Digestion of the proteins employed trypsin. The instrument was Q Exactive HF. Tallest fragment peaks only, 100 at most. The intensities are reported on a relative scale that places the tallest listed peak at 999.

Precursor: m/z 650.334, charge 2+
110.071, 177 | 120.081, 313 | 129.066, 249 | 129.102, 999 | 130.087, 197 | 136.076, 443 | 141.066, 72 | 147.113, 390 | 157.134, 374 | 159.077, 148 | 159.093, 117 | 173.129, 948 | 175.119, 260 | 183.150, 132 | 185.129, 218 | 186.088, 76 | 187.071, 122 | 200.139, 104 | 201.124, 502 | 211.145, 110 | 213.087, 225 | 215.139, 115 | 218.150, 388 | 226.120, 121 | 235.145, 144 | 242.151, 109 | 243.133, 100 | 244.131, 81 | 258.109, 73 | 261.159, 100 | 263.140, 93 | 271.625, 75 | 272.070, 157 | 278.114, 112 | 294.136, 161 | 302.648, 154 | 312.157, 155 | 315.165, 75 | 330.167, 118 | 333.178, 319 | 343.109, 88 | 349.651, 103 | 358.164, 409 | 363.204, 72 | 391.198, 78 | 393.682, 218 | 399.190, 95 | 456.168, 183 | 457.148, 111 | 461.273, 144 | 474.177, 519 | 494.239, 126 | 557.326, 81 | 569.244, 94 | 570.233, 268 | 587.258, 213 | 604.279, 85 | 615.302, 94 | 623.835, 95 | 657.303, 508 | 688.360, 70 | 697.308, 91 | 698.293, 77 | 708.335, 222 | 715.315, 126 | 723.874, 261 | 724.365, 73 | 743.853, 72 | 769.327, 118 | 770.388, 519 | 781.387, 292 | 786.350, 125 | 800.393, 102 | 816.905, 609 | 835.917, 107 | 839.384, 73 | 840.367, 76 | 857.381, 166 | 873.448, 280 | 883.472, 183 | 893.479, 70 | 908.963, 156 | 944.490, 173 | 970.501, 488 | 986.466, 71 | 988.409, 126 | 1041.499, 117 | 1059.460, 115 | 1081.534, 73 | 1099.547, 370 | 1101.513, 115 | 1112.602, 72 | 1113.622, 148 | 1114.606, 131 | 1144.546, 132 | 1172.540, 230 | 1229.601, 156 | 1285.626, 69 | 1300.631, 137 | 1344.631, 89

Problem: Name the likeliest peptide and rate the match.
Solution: SLESLIYMSTR, probability 99%

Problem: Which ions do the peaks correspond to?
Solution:
136.076 → immonium Y
173.129 → a2+
175.119 → y1+
201.124 → b2+
312.157 → b3-H2O+
330.167 → b3+
399.190 → b4-H2O+
494.239 → y4+
657.303 → y5+
770.388 → y6+
883.472 → y7+
970.501 → y8+
1081.534 → y9-H2O+
1099.547 → y9+